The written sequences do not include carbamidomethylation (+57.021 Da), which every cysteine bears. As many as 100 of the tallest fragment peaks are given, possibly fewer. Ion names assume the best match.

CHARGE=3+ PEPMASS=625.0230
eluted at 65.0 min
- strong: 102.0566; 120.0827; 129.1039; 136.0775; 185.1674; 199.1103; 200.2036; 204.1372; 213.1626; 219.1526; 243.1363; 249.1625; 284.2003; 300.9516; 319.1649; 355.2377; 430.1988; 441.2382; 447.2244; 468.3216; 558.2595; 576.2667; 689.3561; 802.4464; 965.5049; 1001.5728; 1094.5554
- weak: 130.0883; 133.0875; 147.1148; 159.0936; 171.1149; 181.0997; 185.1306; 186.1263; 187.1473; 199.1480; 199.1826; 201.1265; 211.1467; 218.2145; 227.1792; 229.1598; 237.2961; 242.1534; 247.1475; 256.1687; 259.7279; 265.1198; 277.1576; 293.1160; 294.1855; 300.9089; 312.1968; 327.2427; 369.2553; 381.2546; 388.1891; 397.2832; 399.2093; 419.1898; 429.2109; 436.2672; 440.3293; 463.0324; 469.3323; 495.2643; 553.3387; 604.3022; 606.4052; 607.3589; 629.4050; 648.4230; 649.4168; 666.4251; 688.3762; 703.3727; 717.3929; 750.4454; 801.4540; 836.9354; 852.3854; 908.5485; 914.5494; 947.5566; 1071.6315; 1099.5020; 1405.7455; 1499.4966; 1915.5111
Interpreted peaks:
147.1148  y1 +K
204.1372  y2 +G
319.1649  y3 +N(+0.98)
447.2244  y4 +Q
576.2667  y5 +E
689.3561  y6 +L
802.4464  y7 +I
965.5049  y8 +Y
1094.5554  y9 +E
1405.7455  y12 +PTL
703.3727  y12++
213.1626  b2 +IV
284.2003  b3 +A
355.2377  b4 +A
468.3216  b5 +L
666.4251  b7 +PT
908.5485  b9 +LE
1071.6315  b10 +Y
129.1039  y1-H2O
130.0883  y1-NH3
186.1263  y2-H2O
429.2109  y4-H2O
430.1988  y4-NH3
558.2595  y5-H2O
648.4230  b7-H2O
185.1674  a2
327.2427  a4
440.3293  a5
171.1149  internal VA
181.0997  internal PT-H2O
185.1306  internal AL
199.1103  internal PT
199.1826  internal IL-CO
211.1467  internal LP
227.1792  internal IL
242.1534  internal VAA
243.1363  internal LE
249.1625  internal YI-CO
256.1687  internal AAL
265.1198  internal EY-CO
277.1576  internal YI
293.1160  internal EY
294.1855  internal LPT-H2O
312.1968  internal LPT
441.2382  internal PTLE
604.3022  internal PTLEY
717.3929  internal PTLEYI
102.0566  imm. E
136.0775  imm. Y
Call: IVAALPTLEYILEQN(+0.98)GK, low, 50% / IVAALPTIEYILEQN(+0.98)GK, low, 50%
The I/L forms fit the peaks equally well.
Measured neutral mass: 1872.047 Da

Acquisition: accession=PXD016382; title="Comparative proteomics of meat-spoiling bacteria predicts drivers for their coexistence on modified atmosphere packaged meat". The sample: material: bacterial cells; medium: meat simulation medium; time: exponential growth phase. Protease: trypsin. Data were collected with HCD fragmentation on Q Exactive HF-X.